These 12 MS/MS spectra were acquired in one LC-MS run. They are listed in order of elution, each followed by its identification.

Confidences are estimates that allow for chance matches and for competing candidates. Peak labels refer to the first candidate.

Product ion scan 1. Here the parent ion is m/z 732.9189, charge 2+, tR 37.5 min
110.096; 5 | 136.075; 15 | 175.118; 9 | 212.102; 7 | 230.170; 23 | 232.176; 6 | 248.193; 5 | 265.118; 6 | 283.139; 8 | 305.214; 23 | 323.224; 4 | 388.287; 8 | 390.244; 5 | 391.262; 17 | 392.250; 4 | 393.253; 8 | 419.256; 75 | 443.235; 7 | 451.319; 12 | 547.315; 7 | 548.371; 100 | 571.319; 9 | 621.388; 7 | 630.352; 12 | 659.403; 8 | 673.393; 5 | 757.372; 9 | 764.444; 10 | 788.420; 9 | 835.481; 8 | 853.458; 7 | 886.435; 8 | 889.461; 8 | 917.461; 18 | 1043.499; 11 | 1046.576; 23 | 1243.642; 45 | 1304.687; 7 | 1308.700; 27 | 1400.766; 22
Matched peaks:
m/z 451.319: y1+
m/z 548.371: y2+
m/z 764.444: y4+
m/z 835.481: y5+
m/z 1046.576: y7+
m/z 419.256: b1+
m/z 630.352: b3+
m/z 788.420: b5+
m/z 917.461: b6+
m/z 659.403: y3-H2O+
m/z 391.262: a1+
m/z 212.102: int. PN
m/z 283.139: int. PNA
m/z 305.214: intact tag
What it could be:
- [TMTpro]-NPNASEPK[TMTpro]	99%

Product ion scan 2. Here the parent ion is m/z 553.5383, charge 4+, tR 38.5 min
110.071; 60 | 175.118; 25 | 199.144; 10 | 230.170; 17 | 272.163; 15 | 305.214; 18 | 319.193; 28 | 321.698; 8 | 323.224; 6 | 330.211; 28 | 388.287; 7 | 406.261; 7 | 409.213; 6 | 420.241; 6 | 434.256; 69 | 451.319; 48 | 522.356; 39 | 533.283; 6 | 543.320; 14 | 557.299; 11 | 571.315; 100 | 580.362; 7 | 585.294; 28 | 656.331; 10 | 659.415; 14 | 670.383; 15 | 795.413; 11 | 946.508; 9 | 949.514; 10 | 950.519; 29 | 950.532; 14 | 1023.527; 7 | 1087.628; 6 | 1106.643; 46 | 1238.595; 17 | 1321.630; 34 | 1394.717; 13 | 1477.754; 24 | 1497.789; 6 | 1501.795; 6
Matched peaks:
m/z 175.118: y1+
m/z 950.532: y5+
m/z 533.283: y6++
m/z 1394.717: y9+
m/z 434.256: b1+
m/z 571.315: b2+
m/z 670.383: b3+
m/z 409.213: b4++
m/z 1477.754: y10-CH4SO+
m/z 406.261: a1+
m/z 543.320: a2+
m/z 110.071: imm. H
m/z 305.214: intact tag
What it could be:
- [TMTpro]-EHVM[Oxidation]SEIDNNK[TMTpro]DR	99%

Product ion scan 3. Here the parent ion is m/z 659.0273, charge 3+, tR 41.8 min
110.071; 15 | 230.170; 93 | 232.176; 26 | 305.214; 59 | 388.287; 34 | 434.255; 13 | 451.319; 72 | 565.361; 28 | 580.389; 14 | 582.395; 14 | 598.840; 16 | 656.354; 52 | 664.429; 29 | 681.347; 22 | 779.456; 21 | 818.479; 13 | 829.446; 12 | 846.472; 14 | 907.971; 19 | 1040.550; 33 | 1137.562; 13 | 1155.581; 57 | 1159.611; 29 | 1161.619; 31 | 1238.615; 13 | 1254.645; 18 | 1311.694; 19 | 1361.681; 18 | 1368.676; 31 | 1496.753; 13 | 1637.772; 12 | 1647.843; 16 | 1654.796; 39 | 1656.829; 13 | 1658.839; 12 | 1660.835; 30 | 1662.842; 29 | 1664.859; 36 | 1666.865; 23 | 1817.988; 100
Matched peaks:
m/z 451.319: y1+
m/z 846.472: b4+
m/z 1361.681: b8+
m/z 681.347: b8++
m/z 1368.676: y8-H2O+
m/z 829.446: b4-NH3+
m/z 818.479: a4+
m/z 305.214: intact tag
What it could be:
- [TMTpro]-QRQEIC[Carbamidomethyl]QNYK[TMTpro]	90%

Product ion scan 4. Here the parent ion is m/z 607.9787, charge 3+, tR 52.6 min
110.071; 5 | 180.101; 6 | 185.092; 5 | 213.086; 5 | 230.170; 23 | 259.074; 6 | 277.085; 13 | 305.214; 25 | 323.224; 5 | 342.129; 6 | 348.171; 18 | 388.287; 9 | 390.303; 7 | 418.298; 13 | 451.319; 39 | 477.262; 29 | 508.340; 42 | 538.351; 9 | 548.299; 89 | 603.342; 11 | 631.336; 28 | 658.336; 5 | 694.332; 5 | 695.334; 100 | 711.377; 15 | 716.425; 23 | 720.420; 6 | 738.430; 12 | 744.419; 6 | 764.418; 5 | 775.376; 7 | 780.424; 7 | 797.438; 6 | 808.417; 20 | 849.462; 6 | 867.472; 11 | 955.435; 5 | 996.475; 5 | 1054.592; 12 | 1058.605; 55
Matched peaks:
m/z 451.319: y1+
m/z 508.340: y2+
m/z 738.430: y4+
m/z 867.472: y5+
m/z 477.262: b2+
m/z 548.299: b3+
m/z 695.334: b4+
m/z 808.417: b5+
m/z 720.420: y4-H2O+
m/z 849.462: y5-H2O+
m/z 631.336: b4-CH4SO+
m/z 744.419: b5-CH4SO+
m/z 780.424: a5+
m/z 259.074: int. M[Oxidation]E-H2O
m/z 277.085: int. M[Oxidation]E
m/z 305.214: intact tag
What it could be:
- [TMTpro]-GDAM[Oxidation]IM[Oxidation]EETGK[TMTpro]	99%

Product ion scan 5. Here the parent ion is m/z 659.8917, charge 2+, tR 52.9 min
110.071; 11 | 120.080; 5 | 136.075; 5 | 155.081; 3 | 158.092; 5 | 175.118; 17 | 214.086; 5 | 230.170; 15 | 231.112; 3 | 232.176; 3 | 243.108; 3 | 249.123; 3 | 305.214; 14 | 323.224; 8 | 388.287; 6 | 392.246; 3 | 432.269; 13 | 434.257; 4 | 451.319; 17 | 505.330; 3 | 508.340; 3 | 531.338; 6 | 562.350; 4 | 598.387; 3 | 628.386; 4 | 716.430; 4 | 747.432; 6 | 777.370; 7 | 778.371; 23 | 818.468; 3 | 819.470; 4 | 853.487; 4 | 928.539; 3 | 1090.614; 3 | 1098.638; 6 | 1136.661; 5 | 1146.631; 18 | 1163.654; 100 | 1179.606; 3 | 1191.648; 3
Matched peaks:
m/z 175.118: y1+
m/z 392.246: b1+
m/z 505.330: b2+
m/z 562.350: b3+
m/z 747.432: b5+
m/z 818.468: b6+
m/z 158.092: y1-NH3+
m/z 305.214: intact tag
What it could be:
- [TMTpro]-SLGGQAVQVR	90%

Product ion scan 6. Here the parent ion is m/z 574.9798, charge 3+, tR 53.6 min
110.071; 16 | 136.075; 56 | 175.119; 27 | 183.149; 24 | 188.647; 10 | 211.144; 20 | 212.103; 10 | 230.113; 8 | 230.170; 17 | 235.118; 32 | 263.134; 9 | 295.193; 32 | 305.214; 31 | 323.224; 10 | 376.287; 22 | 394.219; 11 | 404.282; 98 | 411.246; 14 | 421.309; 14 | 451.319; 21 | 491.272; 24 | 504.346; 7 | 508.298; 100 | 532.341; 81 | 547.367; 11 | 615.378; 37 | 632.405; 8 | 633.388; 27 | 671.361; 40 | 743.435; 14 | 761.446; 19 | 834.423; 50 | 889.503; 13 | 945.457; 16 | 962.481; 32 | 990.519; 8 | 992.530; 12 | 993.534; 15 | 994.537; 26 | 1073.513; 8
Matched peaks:
m/z 175.119: y1+
m/z 411.246: y3+
m/z 508.298: y4+
m/z 671.361: y5+
m/z 834.423: y6+
m/z 962.481: y7+
m/z 404.282: b1+
m/z 532.341: b2+
m/z 633.388: b3+
m/z 761.446: b4+
m/z 889.503: b5+
m/z 394.219: y3-NH3+
m/z 491.272: y4-NH3+
m/z 945.457: y7-NH3+
m/z 1073.513: y8-NH3+
m/z 615.378: b3-H2O+
m/z 743.435: b4-H2O+
m/z 376.287: a1+
m/z 504.346: a2+
m/z 212.103: int. QT-H2O
m/z 230.113: int. QT
m/z 235.118: int. PH
m/z 110.071: imm. H
m/z 136.075: imm. Y
m/z 305.214: intact tag
What it could be:
- [TMTpro]-VQTQQYYPHVR	99%

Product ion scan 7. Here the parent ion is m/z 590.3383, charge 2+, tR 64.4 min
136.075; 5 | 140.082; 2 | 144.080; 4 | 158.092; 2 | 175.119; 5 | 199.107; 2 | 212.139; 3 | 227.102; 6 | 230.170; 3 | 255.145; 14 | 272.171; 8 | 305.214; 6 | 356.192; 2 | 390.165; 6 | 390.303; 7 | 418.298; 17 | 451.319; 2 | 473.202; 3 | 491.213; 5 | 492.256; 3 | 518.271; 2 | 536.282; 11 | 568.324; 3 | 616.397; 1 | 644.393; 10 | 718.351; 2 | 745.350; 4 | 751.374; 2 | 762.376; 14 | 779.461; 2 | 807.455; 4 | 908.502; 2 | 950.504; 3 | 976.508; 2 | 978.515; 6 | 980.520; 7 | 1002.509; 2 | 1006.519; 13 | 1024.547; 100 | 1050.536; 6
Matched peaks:
m/z 175.119: y1+
m/z 272.171: y2+
m/z 536.282: y4+
m/z 762.376: y6+
m/z 418.298: b1+
m/z 644.393: b3+
m/z 807.455: b4+
m/z 908.502: b5+
m/z 158.092: y1-NH3+
m/z 255.145: y2-NH3+
m/z 356.192: y3-NH3+
m/z 518.271: y4-H2O+
m/z 745.350: y6-NH3+
m/z 390.303: a1+
m/z 616.397: a3+
m/z 779.461: a4+
m/z 390.165: int. PEY
m/z 491.213: int. PEYT
m/z 136.075: imm. Y
m/z 305.214: intact tag
What it could be:
- [TMTpro]-LPEYTPR	99%

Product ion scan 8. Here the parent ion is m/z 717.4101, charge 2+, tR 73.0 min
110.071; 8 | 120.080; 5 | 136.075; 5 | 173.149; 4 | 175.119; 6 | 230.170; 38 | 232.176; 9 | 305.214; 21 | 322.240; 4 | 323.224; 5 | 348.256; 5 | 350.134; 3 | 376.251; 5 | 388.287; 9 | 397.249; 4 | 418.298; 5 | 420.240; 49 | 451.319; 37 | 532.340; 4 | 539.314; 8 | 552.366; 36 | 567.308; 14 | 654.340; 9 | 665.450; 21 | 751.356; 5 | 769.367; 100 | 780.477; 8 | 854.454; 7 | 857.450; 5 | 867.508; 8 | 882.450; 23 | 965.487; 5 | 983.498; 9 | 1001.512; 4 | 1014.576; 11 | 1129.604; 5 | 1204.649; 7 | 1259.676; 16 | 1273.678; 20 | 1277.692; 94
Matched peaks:
m/z 451.319: y1+
m/z 552.366: y2+
m/z 665.450: y3+
m/z 780.477: y4+
m/z 867.508: y5+
m/z 1014.576: y6+
m/z 420.240: b1+
m/z 567.308: b2+
m/z 654.340: b3+
m/z 769.367: b4+
m/z 882.450: b5+
m/z 983.498: b6+
m/z 751.356: b4-H2O+
m/z 965.487: b6-H2O+
m/z 539.314: a2+
m/z 854.454: a5+
m/z 350.134: int. FSD
m/z 120.080: imm. F
m/z 305.214: intact tag
What it could be:
- [TMTpro]-DFSDITK[TMTpro]	99%

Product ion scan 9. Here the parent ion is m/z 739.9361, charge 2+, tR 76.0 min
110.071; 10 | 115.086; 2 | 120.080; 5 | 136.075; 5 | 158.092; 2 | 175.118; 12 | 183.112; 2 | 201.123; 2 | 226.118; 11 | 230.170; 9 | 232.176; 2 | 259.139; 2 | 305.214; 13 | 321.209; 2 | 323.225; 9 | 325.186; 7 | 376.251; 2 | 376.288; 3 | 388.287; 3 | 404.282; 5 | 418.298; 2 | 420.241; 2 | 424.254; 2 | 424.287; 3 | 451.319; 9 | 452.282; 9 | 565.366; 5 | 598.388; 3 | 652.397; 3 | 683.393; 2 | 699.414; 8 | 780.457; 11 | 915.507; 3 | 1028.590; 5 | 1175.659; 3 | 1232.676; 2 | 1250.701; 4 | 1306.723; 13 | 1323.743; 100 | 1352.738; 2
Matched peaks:
m/z 175.118: y1+
m/z 699.414: y6+
m/z 452.282: b1+
m/z 565.366: b2+
m/z 652.397: b3+
m/z 780.457: b4+
m/z 158.092: y1-NH3+
m/z 259.139: y2-NH3+
m/z 424.287: a1+
m/z 325.186: int. PQV
m/z 424.254: int. PQVV
m/z 120.080: imm. F
m/z 305.214: intact tag
What it could be:
- [TMTpro]-FLSQPQVVTR	99%

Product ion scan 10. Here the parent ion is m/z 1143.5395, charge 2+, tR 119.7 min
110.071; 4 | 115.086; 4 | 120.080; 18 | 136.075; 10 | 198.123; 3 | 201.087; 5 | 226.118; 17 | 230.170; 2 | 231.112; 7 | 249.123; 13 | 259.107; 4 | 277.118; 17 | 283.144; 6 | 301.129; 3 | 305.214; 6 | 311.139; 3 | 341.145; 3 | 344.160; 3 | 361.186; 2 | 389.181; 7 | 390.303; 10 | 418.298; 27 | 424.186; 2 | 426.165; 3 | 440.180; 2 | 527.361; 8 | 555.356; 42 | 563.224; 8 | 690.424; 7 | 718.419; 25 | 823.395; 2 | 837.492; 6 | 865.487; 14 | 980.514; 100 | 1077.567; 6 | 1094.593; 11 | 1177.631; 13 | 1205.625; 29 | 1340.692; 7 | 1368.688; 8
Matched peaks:
m/z 418.298: b1+
m/z 555.356: b2+
m/z 718.419: b3+
m/z 865.487: b4+
m/z 980.514: b5+
m/z 1077.567: b6+
m/z 1205.625: b7+
m/z 1368.688: b8+
m/z 201.087: y2-H2O+
m/z 390.303: a1+
m/z 527.361: a2+
m/z 690.424: a3+
m/z 837.492: a4+
m/z 1177.631: a7+
m/z 1340.692: a8+
m/z 198.123: int. PQ-CO
m/z 226.118: int. PQ
m/z 249.123: int. FE-CO
m/z 259.107: int. FE-H2O
m/z 277.118: int. FE
m/z 283.144: int. YF-CO
m/z 301.129: int. HY
m/z 311.139: int. YF
m/z 341.145: int. DPQ
m/z 389.181: int. PQY
m/z 424.186: int. FEF
m/z 426.165: int. YFD
m/z 440.180: int. YFE
m/z 563.224: int. HYFD
m/z 110.071: imm. H
m/z 120.080: imm. F
m/z 136.075: imm. Y
m/z 305.214: intact tag
What it could be:
- [TMTpro]-IHYFDPQYFEFEFEA	99%

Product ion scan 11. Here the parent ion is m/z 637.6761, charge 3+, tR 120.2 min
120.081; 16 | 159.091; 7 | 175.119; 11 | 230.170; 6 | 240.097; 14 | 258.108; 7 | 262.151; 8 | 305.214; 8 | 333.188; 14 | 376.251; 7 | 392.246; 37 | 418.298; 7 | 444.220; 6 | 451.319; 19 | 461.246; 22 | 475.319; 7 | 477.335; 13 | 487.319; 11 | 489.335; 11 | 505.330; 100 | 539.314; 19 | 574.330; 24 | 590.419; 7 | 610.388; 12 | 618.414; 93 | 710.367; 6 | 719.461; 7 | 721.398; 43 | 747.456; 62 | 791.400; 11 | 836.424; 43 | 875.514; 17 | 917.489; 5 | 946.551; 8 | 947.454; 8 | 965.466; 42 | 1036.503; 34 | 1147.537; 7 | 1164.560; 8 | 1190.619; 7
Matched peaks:
m/z 175.119: y1+
m/z 262.151: y2+
m/z 333.188: y3+
m/z 461.246: y4+
m/z 574.330: y5+
m/z 721.398: y6+
m/z 836.424: y7+
m/z 965.466: y8+
m/z 1036.503: y9+
m/z 1164.560: y10+
m/z 392.246: b1+
m/z 505.330: b2+
m/z 618.414: b3+
m/z 747.456: b4+
m/z 875.514: b5+
m/z 946.551: b6+
m/z 1190.619: b8+
m/z 444.220: y4-NH3+
m/z 947.454: y8-H2O+
m/z 1147.537: y10-NH3+
m/z 487.319: b2-H2O+
m/z 477.335: a2+
m/z 590.419: a3+
m/z 719.461: a4+
m/z 240.097: int. EQ-H2O
m/z 258.108: int. EQ
m/z 120.081: imm. F
m/z 305.214: intact tag
What it could be:
- [TMTpro]-SIIEQAEDFLQASR	99%

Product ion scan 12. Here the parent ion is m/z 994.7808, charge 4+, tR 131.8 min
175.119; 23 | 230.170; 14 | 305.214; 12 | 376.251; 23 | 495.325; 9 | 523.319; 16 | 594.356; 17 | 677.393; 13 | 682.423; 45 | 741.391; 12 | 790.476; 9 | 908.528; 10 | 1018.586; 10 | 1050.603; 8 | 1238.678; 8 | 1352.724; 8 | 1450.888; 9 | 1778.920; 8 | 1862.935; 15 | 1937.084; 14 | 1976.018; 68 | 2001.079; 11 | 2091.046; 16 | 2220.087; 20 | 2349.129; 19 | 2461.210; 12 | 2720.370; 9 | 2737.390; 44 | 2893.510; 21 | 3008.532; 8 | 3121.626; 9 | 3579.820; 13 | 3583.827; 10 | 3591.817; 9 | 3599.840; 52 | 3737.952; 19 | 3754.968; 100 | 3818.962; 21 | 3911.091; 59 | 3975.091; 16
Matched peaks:
m/z 175.119: y1+
m/z 682.423: y6+
m/z 1862.935: y18+
m/z 1976.018: y19+
m/z 2091.046: y20+
m/z 2220.087: y21+
m/z 2349.129: y22+
m/z 376.251: b1+
m/z 523.319: b2+
m/z 594.356: b3+
m/z 741.391: b4+
m/z 2001.079: b12+
m/z 908.528: y8-NH3+
m/z 1050.603: y10-NH3+
m/z 1238.678: y12-NH3+
m/z 1352.724: y13-NH3+
m/z 3583.827: y30-NH3+
m/z 677.393: b4-CH4SO+
m/z 790.476: b5-CH4SO+
m/z 1018.586: b7-CH4SO+
m/z 1450.888: b8-CH4SO+
m/z 1937.084: b12-CH4SO+
m/z 495.325: a2+
m/z 305.214: intact tag
What it could be:
- [TMTpro]-AFAM[Oxidation]IIDK[TMTpro]LEEDISSSMTNSTAASRPPVTLR	90%

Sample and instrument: Source species: Mus musculus. Sample conditions: material: chondrocytes; extract: total protein (unenriched); fraction: 03. The protease here was trypsin. Measurements were performed with Orbitrap Fusion Lumos as the instrument.